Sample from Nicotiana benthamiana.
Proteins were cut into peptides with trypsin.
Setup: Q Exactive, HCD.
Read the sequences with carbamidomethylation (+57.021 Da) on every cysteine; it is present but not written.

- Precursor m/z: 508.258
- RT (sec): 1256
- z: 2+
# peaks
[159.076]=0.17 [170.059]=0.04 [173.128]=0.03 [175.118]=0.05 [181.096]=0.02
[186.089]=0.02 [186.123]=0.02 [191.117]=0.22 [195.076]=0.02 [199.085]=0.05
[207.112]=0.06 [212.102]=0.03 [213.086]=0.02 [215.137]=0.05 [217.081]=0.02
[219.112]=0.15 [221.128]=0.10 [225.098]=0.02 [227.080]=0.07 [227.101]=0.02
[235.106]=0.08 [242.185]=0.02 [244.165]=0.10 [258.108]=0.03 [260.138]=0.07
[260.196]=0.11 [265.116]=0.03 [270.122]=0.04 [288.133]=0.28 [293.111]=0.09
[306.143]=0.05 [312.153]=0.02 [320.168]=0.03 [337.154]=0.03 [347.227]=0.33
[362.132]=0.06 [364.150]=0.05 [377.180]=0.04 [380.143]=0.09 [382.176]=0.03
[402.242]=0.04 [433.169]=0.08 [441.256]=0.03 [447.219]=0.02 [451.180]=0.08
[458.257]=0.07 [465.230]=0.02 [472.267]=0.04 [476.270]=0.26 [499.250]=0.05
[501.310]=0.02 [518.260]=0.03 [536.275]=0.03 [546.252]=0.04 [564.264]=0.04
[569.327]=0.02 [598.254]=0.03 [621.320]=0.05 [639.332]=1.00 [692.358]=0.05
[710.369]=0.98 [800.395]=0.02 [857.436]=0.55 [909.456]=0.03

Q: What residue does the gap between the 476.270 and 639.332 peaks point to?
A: The residue mass of tyrosine (Y) is 163.063, which matches the gap of 163.062.

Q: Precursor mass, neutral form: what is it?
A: 1014.501 Da, the result of (m/z minus 1.00728) times 2.

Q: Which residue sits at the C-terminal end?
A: Lysine, symbol K.

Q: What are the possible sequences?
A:
- GTFAYESLK 99%

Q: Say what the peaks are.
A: 260.20 = y2, 347.23 = y3, 476.27 = y4, 639.33 = y5, 320.17 = y5²⁺, 710.37 = y6, 857.44 = y7, 159.08 = b2, 306.14 = b3, 377.18 = b4, 242.19 = y2-H2O, 458.26 = y4-H2O, 621.32 = y5-H2O, 692.36 = y6-H2O, 288.13 = b3-H2O, 499.25 = precursor-H2O²⁺, 191.12 = internal FA-CO, 207.11 = internal AY-CO, 217.08 = internal ES, 219.11 = internal FA, 235.11 = internal AY, 265.12 = internal YE-CO, 293.11 = internal YE, 362.13 = internal YES-H2O, 364.15 = internal AYE, 380.14 = internal YES, 382.18 = internal FAY, 451.18 = internal AYES

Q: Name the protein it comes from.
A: non-specific serine/threonine protein kinase (LOC104244823, A0A1U7YIH3, Nicotiana sylvestris), residues 675 to 683 (other genes whose proteins hold it: 2).

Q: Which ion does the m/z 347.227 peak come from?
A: What appears at m/z 347.227 is y3, namely the last 3 residues (SLK), charge 1+.

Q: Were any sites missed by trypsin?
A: Zero.